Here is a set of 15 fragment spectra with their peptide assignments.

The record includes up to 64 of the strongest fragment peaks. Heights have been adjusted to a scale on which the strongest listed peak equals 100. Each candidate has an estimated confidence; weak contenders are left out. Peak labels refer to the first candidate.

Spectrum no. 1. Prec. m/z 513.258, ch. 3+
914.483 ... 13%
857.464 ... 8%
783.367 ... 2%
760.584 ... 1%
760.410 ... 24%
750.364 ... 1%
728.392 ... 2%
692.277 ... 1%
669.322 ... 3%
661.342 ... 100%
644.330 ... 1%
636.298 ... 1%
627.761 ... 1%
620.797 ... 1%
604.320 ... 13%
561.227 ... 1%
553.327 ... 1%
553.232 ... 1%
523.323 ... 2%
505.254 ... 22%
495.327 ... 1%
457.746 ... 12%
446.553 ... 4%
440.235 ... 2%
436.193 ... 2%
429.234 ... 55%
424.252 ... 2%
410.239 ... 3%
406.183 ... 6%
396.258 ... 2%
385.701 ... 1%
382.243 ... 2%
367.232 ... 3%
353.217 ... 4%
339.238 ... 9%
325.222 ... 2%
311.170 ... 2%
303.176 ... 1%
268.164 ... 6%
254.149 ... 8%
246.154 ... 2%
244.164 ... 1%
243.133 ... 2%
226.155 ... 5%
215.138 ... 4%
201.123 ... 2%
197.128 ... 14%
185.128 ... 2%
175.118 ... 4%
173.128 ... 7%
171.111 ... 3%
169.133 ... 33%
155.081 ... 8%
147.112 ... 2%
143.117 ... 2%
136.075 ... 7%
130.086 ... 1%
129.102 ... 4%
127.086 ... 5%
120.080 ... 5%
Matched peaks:
y1	175.118
y2	303.176
y3	440.235
y10++	620.797
y11++	669.322
y11+++	446.553
b2	201.123
a2	173.128
Possible identities:
1. SLPDDSEQLLHQR 0.90

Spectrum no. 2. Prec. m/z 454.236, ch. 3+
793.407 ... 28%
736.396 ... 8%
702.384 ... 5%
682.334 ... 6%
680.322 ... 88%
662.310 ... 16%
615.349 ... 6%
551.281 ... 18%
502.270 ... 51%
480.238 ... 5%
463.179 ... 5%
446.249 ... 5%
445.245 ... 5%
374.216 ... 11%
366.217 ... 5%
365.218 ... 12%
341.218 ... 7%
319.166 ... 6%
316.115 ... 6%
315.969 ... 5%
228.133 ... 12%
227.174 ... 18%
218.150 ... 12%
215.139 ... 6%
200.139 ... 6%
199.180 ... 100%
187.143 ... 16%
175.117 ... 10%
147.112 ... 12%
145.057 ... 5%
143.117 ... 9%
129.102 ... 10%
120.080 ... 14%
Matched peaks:
y1	175.117
y3	374.216
y4	445.245
y5	502.270
y6	615.349
y7	702.384
b2	228.133
b3	341.218
a2	200.139
Possible identities:
1. INIASC[+57.0215]SLGAAQR 0.99

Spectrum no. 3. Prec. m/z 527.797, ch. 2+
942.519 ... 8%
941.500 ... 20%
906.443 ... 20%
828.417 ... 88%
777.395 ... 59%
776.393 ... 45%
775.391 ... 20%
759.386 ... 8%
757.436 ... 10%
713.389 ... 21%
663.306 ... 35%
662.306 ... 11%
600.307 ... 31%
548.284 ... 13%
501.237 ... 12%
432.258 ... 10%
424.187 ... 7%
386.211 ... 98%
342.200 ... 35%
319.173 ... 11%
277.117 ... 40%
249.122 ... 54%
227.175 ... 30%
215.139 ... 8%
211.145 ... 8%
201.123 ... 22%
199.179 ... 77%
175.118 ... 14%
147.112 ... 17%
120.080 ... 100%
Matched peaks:
y1	175.118
y3	386.211
y4	501.237
y5	600.307
y6	713.389
y7	828.417
y8	941.500
b2	227.175
b3	342.200
a2	199.179
Possible identities:
1. ILDIVDPNR 0.99

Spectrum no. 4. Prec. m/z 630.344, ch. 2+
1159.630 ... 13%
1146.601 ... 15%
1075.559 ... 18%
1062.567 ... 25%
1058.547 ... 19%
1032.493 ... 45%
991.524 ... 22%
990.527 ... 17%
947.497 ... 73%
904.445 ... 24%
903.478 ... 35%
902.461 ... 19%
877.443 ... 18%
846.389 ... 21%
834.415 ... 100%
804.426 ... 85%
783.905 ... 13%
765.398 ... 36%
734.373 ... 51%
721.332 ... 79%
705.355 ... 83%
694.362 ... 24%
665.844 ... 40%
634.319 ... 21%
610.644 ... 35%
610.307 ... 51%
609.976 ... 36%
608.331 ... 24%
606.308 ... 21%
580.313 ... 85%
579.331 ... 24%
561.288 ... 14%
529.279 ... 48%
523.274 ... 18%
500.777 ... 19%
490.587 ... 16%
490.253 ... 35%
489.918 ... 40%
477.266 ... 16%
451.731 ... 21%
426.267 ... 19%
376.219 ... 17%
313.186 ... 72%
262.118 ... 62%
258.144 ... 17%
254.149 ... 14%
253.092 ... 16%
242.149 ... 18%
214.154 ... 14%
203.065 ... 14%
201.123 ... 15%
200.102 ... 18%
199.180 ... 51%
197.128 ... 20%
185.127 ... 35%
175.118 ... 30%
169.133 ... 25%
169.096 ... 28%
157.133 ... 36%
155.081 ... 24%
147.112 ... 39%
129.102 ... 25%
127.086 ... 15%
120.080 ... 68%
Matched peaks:
y1	147.112
y3	376.219
y4	477.266
y5	606.308
y6	721.332
y7	834.415
y8	947.497
y9	1075.559
y10	1146.601
b2	185.127
b3	313.186
b4	426.267
y1-H2O	129.102
y2-NH3	258.144
y9-NH3	1058.547
y9-H2O++	529.279
a2	157.133
Possible identities:
1. LAQLIDETTQK 0.99

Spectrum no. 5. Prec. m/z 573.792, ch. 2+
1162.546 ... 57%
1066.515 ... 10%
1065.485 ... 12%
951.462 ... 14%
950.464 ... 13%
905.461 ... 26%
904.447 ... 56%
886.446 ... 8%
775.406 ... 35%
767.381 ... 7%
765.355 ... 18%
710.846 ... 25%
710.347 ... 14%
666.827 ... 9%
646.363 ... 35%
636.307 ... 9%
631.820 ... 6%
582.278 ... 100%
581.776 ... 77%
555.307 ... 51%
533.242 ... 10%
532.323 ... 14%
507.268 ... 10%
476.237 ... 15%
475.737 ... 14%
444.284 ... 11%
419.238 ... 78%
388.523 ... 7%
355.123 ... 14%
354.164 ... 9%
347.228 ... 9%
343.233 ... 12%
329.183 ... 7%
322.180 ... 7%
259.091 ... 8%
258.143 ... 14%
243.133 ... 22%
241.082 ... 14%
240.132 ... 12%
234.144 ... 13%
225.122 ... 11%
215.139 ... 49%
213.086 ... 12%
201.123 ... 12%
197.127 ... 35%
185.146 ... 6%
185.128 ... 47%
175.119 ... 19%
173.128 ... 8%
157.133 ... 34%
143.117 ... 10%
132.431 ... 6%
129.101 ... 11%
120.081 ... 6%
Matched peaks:
y1	175.119
y3	419.238
y4	532.323
y5	646.363
y6	775.406
y7	904.447
b2	243.133
y7-H2O	886.446
b2-H2O	225.122
b3-H2O	354.164
a2	215.139
immonium F	120.081
Possible identities:
1. EIEENIPFR 0.99

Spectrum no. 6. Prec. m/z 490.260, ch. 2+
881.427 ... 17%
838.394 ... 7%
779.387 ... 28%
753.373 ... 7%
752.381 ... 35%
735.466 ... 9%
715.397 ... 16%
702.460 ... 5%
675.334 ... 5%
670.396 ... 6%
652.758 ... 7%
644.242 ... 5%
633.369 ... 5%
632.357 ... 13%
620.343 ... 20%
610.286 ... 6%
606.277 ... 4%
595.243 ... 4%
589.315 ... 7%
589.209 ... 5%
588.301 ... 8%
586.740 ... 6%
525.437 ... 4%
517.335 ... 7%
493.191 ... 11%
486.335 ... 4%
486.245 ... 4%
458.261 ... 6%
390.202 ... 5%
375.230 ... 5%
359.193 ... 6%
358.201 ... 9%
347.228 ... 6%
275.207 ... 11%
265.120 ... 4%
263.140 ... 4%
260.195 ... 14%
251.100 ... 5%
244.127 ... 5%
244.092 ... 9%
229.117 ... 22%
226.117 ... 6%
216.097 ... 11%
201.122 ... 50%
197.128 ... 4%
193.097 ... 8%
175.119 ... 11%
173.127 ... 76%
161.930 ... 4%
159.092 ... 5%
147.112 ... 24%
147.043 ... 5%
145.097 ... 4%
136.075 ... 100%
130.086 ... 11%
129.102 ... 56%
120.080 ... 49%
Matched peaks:
y1	147.112
y3	347.228
y5	517.335
y6	632.357
y7	779.387
y7++	390.202
b2	201.122
y1-H2O	129.102
y1-NH3	130.086
y7-CH4SO	715.397
y7-CH4SO++	358.201
a2	173.127
p-CH4SO++	458.261
Possible identities:
1. SLM[+15.9949]DGLTVK 0.99

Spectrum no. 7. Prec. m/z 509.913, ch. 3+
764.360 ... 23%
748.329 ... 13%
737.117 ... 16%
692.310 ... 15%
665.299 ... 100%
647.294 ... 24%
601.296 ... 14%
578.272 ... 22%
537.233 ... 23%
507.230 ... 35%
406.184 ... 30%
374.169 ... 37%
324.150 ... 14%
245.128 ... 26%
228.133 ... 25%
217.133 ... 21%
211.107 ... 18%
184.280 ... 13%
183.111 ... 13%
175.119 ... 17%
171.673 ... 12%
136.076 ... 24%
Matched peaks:
y1	175.119
y3	406.184
y4	507.230
y5	578.272
y6	665.299
b2	228.133
b5	601.296
b6	764.360
y6-H2O	647.294
y6-H2O++	324.150
y7-NH3++	374.169
b2-NH3	211.107
internal PF-CO	217.133
internal PF	245.128
internal PFEY	537.233
immonium Y	136.076
Possible identities:
1. LNPFEYVSATAC[+57.0215]R 0.99

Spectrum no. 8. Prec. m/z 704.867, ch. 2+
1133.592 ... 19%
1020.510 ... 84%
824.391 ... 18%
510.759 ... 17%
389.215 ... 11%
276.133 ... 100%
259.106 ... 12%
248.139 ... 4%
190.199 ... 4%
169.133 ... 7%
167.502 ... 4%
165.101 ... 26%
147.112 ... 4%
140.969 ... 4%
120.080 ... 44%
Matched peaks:
y1	147.112
y6	824.391
y8	1020.510
y8++	510.759
y9	1133.592
b2	276.133
b3	389.215
b2-NH3	259.106
a2	248.139
immonium F	120.080
Possible identities:
1. FQLPVFEQC[+57.0215]LK 0.90

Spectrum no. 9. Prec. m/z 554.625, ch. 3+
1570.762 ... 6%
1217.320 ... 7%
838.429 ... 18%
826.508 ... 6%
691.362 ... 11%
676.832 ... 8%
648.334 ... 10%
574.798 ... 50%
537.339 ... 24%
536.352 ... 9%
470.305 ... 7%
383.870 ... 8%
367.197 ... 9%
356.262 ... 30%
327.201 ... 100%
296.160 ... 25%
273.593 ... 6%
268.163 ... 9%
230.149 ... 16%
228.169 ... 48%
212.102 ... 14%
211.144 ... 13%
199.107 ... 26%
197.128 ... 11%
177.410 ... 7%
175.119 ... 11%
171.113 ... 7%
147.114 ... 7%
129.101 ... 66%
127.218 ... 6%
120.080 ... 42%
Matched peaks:
y1	175.119
y5	691.362
y6	838.429
y9++	574.798
y10++	648.334
b3	296.160
b4	367.197
a2	197.128
a3	268.163
immonium F	120.080
Possible identities:
1. [-17.0265]-QLAAFPNVFHHLER 0.90

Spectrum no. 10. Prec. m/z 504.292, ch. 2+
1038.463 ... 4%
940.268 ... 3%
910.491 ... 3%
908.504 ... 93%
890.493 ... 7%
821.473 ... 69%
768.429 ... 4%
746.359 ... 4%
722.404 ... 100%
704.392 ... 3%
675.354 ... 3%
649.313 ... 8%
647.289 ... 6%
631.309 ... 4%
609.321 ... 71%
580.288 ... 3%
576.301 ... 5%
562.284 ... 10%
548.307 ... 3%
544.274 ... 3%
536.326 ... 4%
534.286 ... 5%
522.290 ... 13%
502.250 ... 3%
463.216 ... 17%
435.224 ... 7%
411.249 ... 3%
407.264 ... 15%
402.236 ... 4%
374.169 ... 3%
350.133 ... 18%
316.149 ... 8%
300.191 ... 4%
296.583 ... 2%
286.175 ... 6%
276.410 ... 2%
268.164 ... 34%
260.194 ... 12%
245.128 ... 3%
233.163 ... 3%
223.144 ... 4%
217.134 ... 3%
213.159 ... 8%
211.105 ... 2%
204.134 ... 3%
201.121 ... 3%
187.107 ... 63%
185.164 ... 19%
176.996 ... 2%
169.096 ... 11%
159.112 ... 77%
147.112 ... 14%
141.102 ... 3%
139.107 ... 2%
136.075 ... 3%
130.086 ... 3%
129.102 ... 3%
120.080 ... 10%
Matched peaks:
y1	147.112
y2	260.194
y3	407.264
y4	522.290
y5	609.321
y6	722.404
y7	821.473
y8	908.504
b2	187.107
b3	286.175
y1-H2O	129.102
y1-NH3	130.086
y6-H2O	704.392
y7-H2O++	402.236
y8-H2O	890.493
b2-H2O	169.096
b3-H2O	268.164
a2	159.112
internal VL-CO	185.164
internal LS	201.121
internal VL	213.159
internal SVL	300.191
internal LSD	316.149
internal SDF	350.133
internal LSDF	463.216
immonium F	120.080
Possible identities:
1. VSVLSDFIK 0.99

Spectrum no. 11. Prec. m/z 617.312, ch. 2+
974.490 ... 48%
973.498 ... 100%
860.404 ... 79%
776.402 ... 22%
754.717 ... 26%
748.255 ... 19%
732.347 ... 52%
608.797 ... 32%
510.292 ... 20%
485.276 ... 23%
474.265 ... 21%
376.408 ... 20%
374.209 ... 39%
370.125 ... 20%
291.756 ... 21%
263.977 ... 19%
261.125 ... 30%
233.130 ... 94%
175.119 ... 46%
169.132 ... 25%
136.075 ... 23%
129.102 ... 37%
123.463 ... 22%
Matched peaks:
y1	175.119
y4	474.265
y6	732.347
y7	860.404
y8	973.498
b2	261.125
b3	374.209
a2	233.130
p-NH3++	608.797
Possible identities:
1. M[+15.9949]ILQEELADR 0.99

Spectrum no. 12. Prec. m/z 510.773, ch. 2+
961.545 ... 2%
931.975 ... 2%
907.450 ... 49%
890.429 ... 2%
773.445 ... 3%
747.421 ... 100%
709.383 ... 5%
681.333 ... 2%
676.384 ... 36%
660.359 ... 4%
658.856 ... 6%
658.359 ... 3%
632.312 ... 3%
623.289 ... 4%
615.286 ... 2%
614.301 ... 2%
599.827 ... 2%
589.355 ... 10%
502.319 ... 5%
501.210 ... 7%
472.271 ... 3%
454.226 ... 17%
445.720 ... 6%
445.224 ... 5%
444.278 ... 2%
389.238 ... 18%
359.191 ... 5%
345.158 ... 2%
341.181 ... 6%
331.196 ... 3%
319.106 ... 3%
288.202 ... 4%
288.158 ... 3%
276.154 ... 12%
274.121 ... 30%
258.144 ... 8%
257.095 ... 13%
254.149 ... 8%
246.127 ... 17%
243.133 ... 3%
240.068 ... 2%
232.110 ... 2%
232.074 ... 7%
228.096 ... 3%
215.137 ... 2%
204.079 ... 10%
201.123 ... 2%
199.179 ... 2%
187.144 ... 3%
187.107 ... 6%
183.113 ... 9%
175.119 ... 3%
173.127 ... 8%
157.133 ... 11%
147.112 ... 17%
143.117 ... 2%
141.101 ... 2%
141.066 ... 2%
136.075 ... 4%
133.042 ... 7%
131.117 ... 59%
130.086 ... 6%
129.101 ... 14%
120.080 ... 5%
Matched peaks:
y1	147.112
y2	276.154
y3	389.238
y4	502.319
y5	589.355
y6	676.384
y7	747.421
y8	907.450
y8++	454.226
b2	274.121
b3	345.158
y1-H2O	129.101
y1-NH3	130.086
y2-H2O	258.144
y8-NH3	890.429
y8-H2O++	445.224
y8-NH3++	445.720
b5-H2O	501.210
a2	246.127
internal SI-CO	173.127
internal SI-H2O	183.113
internal SI	201.123
internal C[+57.0215]A-CO	204.079
internal LE-CO	215.137
internal C[+57.0215]A	232.074
internal LE	243.133
internal C[+57.0215]AS	319.106
internal ASSI	359.191
immonium C(cam)	133.042
Possible identities:
1. LC[+57.0215]ASSILEK 0.99

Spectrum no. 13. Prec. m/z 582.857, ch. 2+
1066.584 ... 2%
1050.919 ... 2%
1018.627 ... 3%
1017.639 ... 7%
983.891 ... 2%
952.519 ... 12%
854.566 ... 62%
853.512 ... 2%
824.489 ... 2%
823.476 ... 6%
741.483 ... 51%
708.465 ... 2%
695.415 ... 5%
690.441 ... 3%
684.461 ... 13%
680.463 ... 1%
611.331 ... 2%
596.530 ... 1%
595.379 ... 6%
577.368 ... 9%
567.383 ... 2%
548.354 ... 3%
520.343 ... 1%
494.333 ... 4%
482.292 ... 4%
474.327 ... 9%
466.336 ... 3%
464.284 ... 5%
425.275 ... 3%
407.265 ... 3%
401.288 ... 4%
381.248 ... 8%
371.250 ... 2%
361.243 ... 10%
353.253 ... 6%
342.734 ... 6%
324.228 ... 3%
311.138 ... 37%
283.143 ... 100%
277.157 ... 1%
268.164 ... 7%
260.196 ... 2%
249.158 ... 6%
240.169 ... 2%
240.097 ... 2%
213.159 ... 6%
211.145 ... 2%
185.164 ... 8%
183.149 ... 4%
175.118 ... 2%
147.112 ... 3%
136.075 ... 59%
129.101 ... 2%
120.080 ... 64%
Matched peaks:
y1	147.112
y2	260.196
y3	361.243
y4	474.327
y6	684.461
y6++	342.734
y7	741.483
y7++	371.250
y8	854.566
y9	1017.639
b2	311.138
y1-H2O	129.101
a2	283.143
internal PI-CO	183.149
internal PI	211.145
internal LGP	268.164
internal PII	324.228
internal LGPI	381.248
internal PIIT	425.275
immonium F	120.080
immonium Y	136.075
Possible identities:
1. FYLGPIITIK 0.99

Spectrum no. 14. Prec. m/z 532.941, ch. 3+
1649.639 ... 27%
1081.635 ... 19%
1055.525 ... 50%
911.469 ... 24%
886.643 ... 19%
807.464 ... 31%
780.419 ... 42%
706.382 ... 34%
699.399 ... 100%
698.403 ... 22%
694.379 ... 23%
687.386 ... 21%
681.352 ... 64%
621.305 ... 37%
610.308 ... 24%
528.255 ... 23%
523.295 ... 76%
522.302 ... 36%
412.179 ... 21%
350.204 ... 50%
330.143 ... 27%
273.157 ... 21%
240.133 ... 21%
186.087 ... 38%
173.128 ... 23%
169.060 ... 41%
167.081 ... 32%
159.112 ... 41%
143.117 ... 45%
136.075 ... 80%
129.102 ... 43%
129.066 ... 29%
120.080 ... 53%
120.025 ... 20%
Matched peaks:
y5	610.308
y6	681.352
y7	780.419
y8	911.469
y10	1055.525
y10++	528.255
y12++	621.305
b2	186.087
y1-H2O	129.102
b2-NH3	169.060
immonium Y	136.075
Possible identities:
1. GQGLSVGSMVAGYDKK 0.90

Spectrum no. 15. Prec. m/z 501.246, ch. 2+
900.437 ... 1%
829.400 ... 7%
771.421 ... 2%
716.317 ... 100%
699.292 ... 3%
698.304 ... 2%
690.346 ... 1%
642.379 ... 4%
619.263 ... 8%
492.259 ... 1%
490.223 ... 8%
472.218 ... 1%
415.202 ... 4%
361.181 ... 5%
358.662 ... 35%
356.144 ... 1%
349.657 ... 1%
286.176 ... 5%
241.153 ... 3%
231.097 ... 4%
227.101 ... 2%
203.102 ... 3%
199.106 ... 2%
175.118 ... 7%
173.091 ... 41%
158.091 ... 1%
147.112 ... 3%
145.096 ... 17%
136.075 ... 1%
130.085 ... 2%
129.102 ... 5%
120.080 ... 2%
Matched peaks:
y1	175.118
y3	361.181
y4	490.223
y5	619.263
y6	716.317
y6++	358.662
y7	829.400
y7++	415.202
y8	900.437
b2	173.091
b3	286.176
y1-NH3	158.091
y4-H2O	472.218
y6-H2O	698.304
y6-NH3	699.292
y6-H2O++	349.657
a2	145.096
internal PE-CO	199.106
internal PE	227.101
internal PEE	356.144
Possible identities:
1. TAIPEEGER 0.99

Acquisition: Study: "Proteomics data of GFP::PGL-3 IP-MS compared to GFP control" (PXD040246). The sample material stems from Caenorhabditis elegans. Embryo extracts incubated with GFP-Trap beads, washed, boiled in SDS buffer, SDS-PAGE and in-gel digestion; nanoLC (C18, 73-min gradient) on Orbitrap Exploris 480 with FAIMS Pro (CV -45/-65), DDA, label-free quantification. Recorded for this sample: material: embryos; treatment: heat stress (26 °C); extract: GFP-Trap immunoprecipitation. The proteins underwent trypsin digestion. Fragment spectra were generated by HCD and measured on Orbitrap Exploris 480.